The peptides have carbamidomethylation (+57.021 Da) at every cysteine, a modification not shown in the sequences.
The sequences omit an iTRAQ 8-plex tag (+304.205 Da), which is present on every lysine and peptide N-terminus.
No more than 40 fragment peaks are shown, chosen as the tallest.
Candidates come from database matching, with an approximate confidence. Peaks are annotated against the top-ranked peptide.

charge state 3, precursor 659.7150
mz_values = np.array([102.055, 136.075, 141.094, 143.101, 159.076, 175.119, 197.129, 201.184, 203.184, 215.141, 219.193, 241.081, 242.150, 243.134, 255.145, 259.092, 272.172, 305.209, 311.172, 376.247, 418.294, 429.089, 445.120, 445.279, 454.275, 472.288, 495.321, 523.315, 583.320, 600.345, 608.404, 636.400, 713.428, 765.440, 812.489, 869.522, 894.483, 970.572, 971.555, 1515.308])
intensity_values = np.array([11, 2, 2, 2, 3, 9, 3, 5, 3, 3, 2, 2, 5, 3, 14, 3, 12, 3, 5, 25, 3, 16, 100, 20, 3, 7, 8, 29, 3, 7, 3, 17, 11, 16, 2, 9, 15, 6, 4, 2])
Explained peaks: {"175.119": "y1", "272.172": "y2", "472.288": "y4", "600.345": "y5", "713.428": "y6", "812.489": "y7", "869.522": "y8", "970.572": "y9", "376.247": "b1", "523.315": "b2", "636.400": "b3", "765.440": "b4", "894.483": "b5", "255.145": "y2-NH3", "454.275": "y4-H2O", "583.320": "y5-NH3", "495.321": "a2", "608.404": "a3", "159.076": "int TG", "197.129": "int LT-H2O", "215.141": "int LT", "241.081": "int EE-H2O", "242.150": "int LQ", "243.134": "int LE", "259.092": "int EE", "102.055": "Imm-E", "305.209": "tag ion"}
Candidate: AFLEELTGVLQSLPR (almost certain, 99%)
Modified residues: only the fixed ones
Chemical formula: C83[13C]7H149N22[15N]O26
Theoretical neutral mass: 1976.1249 Da
Share of listed intensity explained: 58%
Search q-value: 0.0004
Observed mass: 1976.123 Da

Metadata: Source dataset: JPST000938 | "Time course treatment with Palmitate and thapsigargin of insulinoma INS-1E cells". The specimen is from Rattus rattus. Experimental condition: material: INS-1E insulinoma cells; strain: INS-1E. Digestion: trypsin. The peptide ions were fragmented by HCD; the mass spectrometer was LTQ Orbitrap Velos.